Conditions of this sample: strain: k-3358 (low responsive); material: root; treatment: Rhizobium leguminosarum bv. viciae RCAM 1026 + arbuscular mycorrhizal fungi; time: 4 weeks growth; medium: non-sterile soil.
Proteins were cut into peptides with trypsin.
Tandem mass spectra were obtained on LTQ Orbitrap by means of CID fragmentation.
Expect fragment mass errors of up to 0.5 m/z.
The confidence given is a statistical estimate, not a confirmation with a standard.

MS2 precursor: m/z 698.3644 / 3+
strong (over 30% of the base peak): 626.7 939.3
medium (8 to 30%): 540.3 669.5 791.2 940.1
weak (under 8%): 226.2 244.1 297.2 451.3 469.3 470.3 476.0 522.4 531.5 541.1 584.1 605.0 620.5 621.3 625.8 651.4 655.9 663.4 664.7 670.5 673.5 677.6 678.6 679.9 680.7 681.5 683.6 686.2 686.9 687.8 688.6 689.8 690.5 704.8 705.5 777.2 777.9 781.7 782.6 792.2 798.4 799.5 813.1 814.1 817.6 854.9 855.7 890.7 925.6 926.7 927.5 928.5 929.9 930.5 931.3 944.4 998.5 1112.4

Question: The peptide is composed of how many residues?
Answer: Its length is 19 residues.

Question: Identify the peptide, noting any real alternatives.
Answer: SEPAKPKVEEAEEEAPKPK
Match confidence: secure
Next best: none

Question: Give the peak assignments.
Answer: 226.2 y2-H2O; 469.3 y4; 470.3 y4 isotope; 540.3 y5; 541.1 y5 isotope; 626.7 y17 3+; 669.5 y6; 670.5 y6 isotope; 791.2 y14 2+; 798.4 y7; 799.5 y7 isotope; 813.1 b15 2+; 890.7 y16 2+; 925.6 b17 2+; 939.3 y17 2+